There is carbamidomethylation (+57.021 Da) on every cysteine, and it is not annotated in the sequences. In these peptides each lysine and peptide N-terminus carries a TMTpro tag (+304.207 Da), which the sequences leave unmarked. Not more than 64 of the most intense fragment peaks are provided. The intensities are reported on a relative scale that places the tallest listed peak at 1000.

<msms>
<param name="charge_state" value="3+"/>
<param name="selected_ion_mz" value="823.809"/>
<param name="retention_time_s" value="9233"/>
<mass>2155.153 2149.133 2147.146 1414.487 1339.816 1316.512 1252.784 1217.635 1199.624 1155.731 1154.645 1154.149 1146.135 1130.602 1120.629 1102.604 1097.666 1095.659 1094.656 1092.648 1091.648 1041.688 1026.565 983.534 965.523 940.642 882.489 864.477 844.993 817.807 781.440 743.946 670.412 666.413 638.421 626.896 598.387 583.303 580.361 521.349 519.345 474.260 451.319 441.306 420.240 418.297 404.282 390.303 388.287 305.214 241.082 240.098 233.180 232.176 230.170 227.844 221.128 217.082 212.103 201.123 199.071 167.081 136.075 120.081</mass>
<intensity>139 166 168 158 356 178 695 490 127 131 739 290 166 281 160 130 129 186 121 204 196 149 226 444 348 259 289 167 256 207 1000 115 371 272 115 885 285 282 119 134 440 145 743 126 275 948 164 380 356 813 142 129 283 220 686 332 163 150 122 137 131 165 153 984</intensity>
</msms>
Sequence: LTFDTTFSPNTGKK
Assignment confidence: 0.99
Molecular formula: C94[13C]21H184N20[15N]6O32
Calculated monoisotopic mass: 2468.4097 Da
Bonds covered: 12 of 13
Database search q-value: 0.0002
From protein: Non-selective voltage-gated ion channel VDAC2 (VDAC2, P45880)
Position in protein: 108-121
Taxon: Homo sapiens
Stretches of unproven order: G12-K13
Annotated peaks:
451.319	y1 +K
940.642	y3 +GK
1041.688	y4 +T
521.349	y4++
1155.731	y5 +N
1252.784	y6 +P
626.896	y6++
1339.816	y7 +S
670.412	y7++
743.946	y8++ +F
844.993	y10++ +TT
1026.565	y13++ +TFD
418.297	b1 +L
519.345	b2 +T
666.413	b3 +F
781.440	b4 +D
882.489	b5 +T
983.534	b6 +T
1130.602	b7 +F
1217.635	b8 +S
864.477	b5-H2O
965.523	b6-H2O
1199.624	b8-H2O
390.303	a1
638.421	a3
1102.604	a7
817.807	prec-H2O+++
199.071	int. DT-H2O
212.103	int. PN
217.082	int. DT
120.081	immonium F
305.214	cleaved tag

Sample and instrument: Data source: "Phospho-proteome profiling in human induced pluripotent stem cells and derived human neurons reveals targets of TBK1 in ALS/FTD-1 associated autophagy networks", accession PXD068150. Derived from Homo sapiens. Conditions of this sample: method: TMTpro 18-plex, Orbitrap HCD MS2. Digestion enzyme: trypsin. The fragmentation method was HCD.